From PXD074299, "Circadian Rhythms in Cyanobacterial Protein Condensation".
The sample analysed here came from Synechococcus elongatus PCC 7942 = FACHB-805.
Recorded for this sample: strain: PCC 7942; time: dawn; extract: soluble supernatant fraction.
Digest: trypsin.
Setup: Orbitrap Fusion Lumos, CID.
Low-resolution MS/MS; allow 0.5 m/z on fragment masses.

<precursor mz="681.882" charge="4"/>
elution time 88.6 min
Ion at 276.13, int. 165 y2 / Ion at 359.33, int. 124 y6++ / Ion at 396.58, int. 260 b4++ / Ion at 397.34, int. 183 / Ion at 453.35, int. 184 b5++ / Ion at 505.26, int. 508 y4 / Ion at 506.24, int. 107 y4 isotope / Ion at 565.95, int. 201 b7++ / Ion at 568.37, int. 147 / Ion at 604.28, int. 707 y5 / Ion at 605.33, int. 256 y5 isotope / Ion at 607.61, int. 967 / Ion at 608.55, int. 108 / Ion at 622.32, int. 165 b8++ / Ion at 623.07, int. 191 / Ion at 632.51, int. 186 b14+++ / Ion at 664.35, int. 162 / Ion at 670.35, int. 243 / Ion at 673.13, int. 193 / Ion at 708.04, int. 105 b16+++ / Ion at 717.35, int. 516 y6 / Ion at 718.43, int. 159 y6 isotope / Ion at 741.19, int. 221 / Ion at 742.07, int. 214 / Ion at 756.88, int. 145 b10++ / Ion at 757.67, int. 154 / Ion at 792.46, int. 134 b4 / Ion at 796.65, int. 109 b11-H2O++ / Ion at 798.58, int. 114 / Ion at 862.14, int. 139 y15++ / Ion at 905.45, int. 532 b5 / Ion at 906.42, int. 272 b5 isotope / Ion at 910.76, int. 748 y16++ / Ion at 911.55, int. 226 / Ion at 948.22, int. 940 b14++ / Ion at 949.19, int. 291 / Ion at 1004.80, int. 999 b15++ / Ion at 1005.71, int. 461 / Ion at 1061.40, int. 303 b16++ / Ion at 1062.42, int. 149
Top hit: [TMT6plex]-HFYDLPQLLRPGDLLIVNDTR, probability 99%
Modified residues: a TMT 6/10/11-plex tag on the N-terminus
Calculated monoisotopic mass: 2723.4962 Da
Matched intensity: 66%
Bond coverage: 11 of 20
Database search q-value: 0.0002
Order taken from the database: H1-D4, L9-R10, P11-L14, N18-D19, T20-R21